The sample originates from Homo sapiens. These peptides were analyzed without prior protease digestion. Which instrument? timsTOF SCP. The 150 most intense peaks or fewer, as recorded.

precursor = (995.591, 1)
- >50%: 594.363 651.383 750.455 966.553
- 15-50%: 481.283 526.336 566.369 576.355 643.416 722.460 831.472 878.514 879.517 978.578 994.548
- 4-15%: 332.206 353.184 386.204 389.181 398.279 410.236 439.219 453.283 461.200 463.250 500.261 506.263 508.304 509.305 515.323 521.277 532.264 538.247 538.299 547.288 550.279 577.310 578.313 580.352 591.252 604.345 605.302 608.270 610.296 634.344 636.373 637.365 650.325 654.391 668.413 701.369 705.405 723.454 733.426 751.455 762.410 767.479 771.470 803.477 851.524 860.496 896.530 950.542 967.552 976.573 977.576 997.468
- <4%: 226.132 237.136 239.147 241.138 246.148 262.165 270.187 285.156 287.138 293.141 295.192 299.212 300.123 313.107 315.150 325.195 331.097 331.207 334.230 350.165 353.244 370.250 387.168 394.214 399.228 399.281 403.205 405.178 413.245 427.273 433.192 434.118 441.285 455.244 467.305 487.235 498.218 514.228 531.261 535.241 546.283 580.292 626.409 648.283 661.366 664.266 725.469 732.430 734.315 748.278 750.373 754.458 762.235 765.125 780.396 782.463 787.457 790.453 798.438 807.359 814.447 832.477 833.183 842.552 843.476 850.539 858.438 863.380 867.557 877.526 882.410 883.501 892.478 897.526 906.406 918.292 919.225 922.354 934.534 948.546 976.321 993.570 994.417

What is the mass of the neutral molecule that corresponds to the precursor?
994.584 Da. Working: subtract the proton mass 1.00728 from the m/z, then multiply by 1.

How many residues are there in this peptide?
Number of residues: 9.

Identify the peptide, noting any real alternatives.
{"(-17.03)-QLQKLGVQV": "almost certain, 99%"}

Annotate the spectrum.
246.148 (y2) | 515.323 (y5) | 643.416 (y6) | 771.470 (y7) | 353.184 (b3) | 481.283 (b4) | 594.363 (b5) | 651.383 (b6) | 750.455 (b7) | 878.514 (b8) | 754.458 (y7-NH3) | 576.355 (b5-H2O) | 733.426 (b7-NH3) | 860.496 (b8-H2O) | 453.283 (a4) | 566.369 (a5) | 722.460 (a7) | 978.578 (prec-NH3) | 270.187 (int(LGV)) | 285.156 (int(GVQ)) | 299.212 (int(KLG)) | 370.250 (int(LQK)) | 398.279 (int(KLGV)) | 427.273 (int(QKLG)) | 399.281 (int(KLGV) iso1) | 723.454 (a7 iso1) | 751.455 (b7 iso1) | 879.517 (b8 iso1)

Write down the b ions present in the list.
b3, b4, b5, b6, b7 and b8.